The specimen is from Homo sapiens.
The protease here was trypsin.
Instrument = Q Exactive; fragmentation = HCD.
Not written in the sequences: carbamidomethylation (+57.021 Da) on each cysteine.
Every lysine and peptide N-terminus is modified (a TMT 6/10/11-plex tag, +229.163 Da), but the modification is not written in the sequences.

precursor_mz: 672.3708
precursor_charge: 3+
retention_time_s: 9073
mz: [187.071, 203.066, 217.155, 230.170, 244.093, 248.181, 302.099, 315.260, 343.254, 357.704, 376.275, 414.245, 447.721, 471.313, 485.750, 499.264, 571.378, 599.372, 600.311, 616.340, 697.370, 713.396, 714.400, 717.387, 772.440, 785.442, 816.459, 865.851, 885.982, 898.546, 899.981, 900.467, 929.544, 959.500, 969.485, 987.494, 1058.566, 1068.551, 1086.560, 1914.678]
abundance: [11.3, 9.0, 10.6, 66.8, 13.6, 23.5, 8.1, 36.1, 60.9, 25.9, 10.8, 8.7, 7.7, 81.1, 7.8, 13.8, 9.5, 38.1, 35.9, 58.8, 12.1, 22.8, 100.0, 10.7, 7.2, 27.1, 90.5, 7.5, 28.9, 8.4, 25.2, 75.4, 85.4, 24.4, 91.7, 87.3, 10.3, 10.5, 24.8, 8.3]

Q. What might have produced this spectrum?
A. {"IQQDADSVITVGRGEVV": "99%"}

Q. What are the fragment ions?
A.
| m/z | ion |
|---|---|
| 714.400 | b4 |
| 969.485 | b7-18 |
| 816.459 | y8 |
| 987.494 | b7 |
| 929.544 | y9 |
| 471.313 | b2 |
| 900.467 | b6 |
| 230.170 | whole tag |
| 343.254 | b1 |
| 616.340 | y6 |
| 599.372 | b3 |
| 315.260 | a1 |
| 785.442 | b5 |
| 899.981 | b15^2 |
| 1086.560 | b8 |
| 959.500 | a7 |
| 244.093 | internal-QD |
| 697.370 | b4-17 |
| 187.071 | internal-DA |
| 217.155 | y2 |
| 1068.551 | b8-18 |
| 1058.566 | a8 |
| 571.378 | a3 |
| 203.066 | internal-DS |
| 414.245 | internal-TVGR |
| 302.099 | internal-DAD |